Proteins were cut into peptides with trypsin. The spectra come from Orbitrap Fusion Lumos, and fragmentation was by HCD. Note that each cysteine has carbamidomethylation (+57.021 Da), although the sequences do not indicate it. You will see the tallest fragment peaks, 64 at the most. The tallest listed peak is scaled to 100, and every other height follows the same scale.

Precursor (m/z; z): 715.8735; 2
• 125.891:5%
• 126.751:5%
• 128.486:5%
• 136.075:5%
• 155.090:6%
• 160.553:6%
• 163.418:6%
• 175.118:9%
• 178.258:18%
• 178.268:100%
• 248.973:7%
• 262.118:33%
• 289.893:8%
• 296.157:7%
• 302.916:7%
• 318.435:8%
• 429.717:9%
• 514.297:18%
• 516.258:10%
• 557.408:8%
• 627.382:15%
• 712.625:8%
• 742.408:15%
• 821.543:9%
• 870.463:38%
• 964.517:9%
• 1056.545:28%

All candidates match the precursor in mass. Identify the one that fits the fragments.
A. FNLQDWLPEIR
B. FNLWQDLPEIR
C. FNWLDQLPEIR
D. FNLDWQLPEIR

Answer: B

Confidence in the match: 99%
Interpreted peaks: 175.118 [y1] | 262.118 [b2] | 514.297 [y4] | 627.382 [y5] | 742.408 [y6] | 870.463 [y7] | 1056.545 [y8]